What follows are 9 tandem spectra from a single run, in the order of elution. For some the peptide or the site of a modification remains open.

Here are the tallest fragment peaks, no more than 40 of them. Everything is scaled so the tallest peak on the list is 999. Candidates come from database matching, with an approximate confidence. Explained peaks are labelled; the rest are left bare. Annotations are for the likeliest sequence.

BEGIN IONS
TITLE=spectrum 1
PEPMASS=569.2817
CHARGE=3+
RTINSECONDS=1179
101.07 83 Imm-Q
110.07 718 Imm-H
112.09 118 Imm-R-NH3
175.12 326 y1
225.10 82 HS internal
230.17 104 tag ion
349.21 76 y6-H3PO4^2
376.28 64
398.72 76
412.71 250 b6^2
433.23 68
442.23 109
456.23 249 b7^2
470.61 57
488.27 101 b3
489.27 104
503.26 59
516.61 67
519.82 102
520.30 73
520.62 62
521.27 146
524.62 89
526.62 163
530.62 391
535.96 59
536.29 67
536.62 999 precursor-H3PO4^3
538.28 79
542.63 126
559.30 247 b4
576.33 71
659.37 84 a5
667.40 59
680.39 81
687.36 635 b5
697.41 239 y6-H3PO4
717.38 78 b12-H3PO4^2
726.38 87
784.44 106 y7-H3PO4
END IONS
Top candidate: [TMT6plex]-GNSAQHSPSS[Phospho]LRR
Estimated confidence: 0.55
Other possibilities: [TMT6plex]-GNSAQHSPS[Phospho]SLRR, 0.45
The site of the modification is ambiguous.

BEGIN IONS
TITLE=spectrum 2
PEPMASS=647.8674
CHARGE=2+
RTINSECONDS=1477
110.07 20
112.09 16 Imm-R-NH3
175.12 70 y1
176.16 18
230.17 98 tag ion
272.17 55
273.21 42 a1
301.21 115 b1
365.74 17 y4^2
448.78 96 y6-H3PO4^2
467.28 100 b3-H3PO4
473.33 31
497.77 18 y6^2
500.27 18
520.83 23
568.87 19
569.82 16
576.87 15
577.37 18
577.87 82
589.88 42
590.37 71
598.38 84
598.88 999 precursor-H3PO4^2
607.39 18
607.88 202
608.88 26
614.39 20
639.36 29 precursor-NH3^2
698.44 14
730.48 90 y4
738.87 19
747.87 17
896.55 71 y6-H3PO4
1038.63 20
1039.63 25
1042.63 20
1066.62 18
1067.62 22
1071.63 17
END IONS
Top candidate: [TMT6plex]-APS[Phospho]PTK[TMT6plex]R
Estimated confidence: 0.95
PTMs: a TMT 6/10/11-plex tag on the N-terminus, phosphorylation on S3 and a TMT 6/10/11-plex tag on K6 | Error: -0.7 ppm | Explained intensity: 65% | Cleavages seen: 3 of 6 | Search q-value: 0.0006

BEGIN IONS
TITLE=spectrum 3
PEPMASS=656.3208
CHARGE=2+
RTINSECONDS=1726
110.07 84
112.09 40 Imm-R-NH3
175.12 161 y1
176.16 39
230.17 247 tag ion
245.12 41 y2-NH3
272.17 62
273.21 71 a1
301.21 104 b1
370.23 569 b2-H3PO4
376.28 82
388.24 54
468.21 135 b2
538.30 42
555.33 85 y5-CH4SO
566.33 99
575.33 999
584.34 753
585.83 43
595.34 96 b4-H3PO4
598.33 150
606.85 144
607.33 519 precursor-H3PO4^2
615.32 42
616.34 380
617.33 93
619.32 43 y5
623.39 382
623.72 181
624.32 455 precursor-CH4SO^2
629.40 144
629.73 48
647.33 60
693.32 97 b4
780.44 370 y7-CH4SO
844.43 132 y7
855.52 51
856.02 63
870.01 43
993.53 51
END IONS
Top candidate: [TMT6plex]-AS[Phospho]PQPM[Oxidation]ISR
Estimated confidence: 0.99
PTMs: a TMT 6/10/11-plex tag on the N-terminus, phosphorylation on S2 and oxidation on M6 | Error: +1.0 ppm | Explained intensity: 44% | Cleavages seen: 4 of 8 | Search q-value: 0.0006

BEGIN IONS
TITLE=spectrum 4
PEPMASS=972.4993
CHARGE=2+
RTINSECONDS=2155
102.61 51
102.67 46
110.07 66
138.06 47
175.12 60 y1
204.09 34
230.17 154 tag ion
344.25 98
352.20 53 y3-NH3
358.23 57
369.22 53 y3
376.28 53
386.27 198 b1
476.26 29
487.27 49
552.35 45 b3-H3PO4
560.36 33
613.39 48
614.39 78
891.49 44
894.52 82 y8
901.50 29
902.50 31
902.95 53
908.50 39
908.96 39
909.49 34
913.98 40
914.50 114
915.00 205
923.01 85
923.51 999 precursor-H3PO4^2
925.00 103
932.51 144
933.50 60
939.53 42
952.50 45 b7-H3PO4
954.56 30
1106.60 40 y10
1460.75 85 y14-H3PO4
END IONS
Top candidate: [TMT6plex]-RPS[Phospho]TSPDVLQGQPPR
Estimated confidence: 0.45
Other possibilities: [TMT6plex]-RPSTS[Phospho]PDVLQGQPPR, 0.40; [TMT6plex]-RPST[Phospho]SPDVLQGQPPR, 0.05
The site of the modification is ambiguous.

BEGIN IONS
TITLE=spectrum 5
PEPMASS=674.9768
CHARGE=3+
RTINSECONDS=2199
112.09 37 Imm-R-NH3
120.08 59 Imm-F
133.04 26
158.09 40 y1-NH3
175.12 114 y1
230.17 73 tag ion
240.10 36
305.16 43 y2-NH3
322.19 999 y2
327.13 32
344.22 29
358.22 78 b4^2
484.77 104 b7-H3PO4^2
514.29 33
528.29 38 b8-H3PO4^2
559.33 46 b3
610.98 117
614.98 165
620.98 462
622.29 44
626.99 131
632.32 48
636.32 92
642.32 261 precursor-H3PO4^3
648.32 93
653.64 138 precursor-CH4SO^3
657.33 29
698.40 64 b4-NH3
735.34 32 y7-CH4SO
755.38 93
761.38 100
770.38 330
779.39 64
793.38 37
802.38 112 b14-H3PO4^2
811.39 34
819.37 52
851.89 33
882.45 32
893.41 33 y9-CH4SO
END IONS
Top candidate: [TMT6plex]-SLERPSS[Phospho]SASM[Oxidation]AGDFR
Estimated confidence: 0.55
Other possibilities: [TMT6plex]-SLERPS[Phospho]SSASM[Oxidation]AGDFR, 0.30; [TMT6plex]-SLERPSSS[Phospho]ASM[Oxidation]AGDFR, 0.05
The site of the modification is ambiguous.

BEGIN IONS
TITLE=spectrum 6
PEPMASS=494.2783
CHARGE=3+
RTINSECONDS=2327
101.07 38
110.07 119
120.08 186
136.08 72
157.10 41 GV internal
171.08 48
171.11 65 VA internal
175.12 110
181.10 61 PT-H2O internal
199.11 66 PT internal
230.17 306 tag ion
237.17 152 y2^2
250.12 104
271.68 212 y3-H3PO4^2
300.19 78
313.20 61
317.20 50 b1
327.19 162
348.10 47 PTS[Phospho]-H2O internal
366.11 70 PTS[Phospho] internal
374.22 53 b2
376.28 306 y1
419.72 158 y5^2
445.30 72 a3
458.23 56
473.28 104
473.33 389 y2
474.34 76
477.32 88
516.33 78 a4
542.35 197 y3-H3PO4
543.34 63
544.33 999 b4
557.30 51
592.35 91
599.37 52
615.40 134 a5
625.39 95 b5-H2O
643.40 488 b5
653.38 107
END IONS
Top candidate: [TMT6plex]-SGVAVPTS[Phospho]PK[TMT6plex]
Estimated confidence: 0.99
PTMs: a TMT 6/10/11-plex tag on the N-terminus, phosphorylation on S8 and a TMT 6/10/11-plex tag on K10 | Error: +1.8 ppm | Explained intensity: 71% | Cleavages seen: 6 of 9 | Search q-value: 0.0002

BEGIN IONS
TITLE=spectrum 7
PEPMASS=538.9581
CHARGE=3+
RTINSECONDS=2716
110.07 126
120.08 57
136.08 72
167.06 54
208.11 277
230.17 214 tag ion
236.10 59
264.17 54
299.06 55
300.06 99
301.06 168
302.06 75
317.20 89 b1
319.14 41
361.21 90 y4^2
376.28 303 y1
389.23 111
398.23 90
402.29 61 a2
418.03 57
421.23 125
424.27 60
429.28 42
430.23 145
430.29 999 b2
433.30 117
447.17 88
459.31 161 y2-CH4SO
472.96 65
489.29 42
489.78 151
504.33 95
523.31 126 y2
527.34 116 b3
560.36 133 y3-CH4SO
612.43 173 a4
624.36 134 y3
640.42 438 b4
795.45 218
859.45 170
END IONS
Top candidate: [TMT6plex]-SLPLSS[Phospho]PTM[Oxidation]K[TMT6plex]
Estimated confidence: 0.90
Other possibilities: [TMT6plex]-SLPLS[Phospho]SPTM[Oxidation]K[TMT6plex], 0.05
The site of the modification is ambiguous.
PTMs: a TMT 6/10/11-plex tag on the N-terminus, phosphorylation on S6, oxidation on M9 and a TMT 6/10/11-plex tag on K10 | Error: +1.2 ppm | Explained intensity: 53% | Cleavages seen: 8 of 9 | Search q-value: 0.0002

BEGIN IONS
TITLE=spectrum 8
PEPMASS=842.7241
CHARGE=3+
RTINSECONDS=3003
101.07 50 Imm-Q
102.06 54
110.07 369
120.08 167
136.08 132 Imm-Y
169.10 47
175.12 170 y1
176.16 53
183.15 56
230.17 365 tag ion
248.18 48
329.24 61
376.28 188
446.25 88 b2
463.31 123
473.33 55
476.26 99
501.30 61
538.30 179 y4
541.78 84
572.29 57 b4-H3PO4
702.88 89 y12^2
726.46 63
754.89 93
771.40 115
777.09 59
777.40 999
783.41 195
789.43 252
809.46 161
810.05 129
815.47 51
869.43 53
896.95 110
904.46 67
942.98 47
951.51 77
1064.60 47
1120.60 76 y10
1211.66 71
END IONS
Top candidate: [TMT6plex]-TDGS[Phospho]IS[Phospho]GDRQPVTVADYISR
Estimated confidence: 0.85
PTMs: a TMT 6/10/11-plex tag on the N-terminus, phosphorylation on S4 and phosphorylation on S6 | Error: +4.0 ppm | Explained intensity: 23% | Cleavages seen: 5 of 19 | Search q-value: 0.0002

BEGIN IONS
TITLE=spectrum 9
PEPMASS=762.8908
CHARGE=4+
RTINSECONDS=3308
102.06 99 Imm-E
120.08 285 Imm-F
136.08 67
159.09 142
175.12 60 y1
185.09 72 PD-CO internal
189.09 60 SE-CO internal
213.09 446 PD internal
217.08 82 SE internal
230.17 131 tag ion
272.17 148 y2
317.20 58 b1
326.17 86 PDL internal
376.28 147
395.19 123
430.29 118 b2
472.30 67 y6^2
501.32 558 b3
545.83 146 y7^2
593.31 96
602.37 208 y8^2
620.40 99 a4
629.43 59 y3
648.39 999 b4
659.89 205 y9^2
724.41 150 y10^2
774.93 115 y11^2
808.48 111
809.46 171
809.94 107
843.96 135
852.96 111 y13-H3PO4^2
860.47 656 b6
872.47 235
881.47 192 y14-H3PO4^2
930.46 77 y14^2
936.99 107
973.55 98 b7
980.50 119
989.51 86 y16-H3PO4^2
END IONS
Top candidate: [TMT6plex]-SLAFPDLSEGSS[Phospho]TEDLFQSVK[TMT6plex]PR
Estimated confidence: 0.65
Other possibilities: [TMT6plex]-SLAFPDLSEGS[Phospho]STEDLFQSVK[TMT6plex]PR, 0.25; [TMT6plex]-SLAFPDLSEGSST[Phospho]EDLFQSVK[TMT6plex]PR, 0.05
The site of the modification is ambiguous.

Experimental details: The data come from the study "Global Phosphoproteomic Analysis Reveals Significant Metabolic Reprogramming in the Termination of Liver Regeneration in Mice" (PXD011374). Species: Mus musculus. The sample: material: liver; extract: phosphopeptides (IMAC enrichment). Proteins were proteolysed with trypsin. Instrument: Q Exactive Plus (fragmentation by HCD).